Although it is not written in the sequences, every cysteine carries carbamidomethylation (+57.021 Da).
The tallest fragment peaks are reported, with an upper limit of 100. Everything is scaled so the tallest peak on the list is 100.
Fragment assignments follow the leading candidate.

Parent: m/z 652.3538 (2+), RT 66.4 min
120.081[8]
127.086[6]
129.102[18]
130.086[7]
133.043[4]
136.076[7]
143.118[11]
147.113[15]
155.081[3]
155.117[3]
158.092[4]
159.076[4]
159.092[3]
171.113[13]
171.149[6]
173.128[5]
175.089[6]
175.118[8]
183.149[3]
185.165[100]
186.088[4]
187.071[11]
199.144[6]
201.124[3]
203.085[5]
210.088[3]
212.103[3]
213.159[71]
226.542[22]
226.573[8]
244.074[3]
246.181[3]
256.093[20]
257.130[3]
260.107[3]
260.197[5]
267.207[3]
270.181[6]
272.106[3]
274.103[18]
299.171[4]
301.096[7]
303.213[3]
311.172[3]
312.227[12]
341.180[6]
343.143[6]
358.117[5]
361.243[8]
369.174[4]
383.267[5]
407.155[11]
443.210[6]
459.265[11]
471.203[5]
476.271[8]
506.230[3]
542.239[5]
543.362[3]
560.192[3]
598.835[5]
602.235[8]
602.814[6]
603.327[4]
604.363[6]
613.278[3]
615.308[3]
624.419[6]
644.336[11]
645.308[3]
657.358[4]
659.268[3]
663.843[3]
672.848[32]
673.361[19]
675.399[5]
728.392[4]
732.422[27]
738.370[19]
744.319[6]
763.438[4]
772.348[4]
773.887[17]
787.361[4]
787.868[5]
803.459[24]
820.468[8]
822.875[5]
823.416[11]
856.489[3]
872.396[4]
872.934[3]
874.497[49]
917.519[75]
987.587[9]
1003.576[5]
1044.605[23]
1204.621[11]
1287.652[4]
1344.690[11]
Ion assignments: 175.12 = y(1) +R, 543.36 = y(5), 763.44 = y(7) +GY, 820.47 = y(8) +G, 917.52 = y(9) +P, 459.27 = y(9)^2+, 187.07 = b(2) +GE, 274.10 = b(3) +S, 158.09 = y(1)-NH3, 256.09 = b(3)-H2O, 369.17 = b(4)-H2O, 159.08 = a(2), 136.08 = immonium Y
Rank 1: GESIPGGYAIALR
Confidence: secure
Modifications: none | Precursor mass error: -0.1 ppm | Matched intensity: 18% | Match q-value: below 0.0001 | Cleavage: one end was not made by the enzyme | Residues whose order the peaks leave open: G1-E2, G7-Y8, A9-L12

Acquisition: The analysed material came from Fervidobacterium pennivorans DSM 9078. Sample details: strain: DSM 9078; genome: CP003260. The digesting enzyme was trypsin. Acquired on Orbitrap Exploris 480.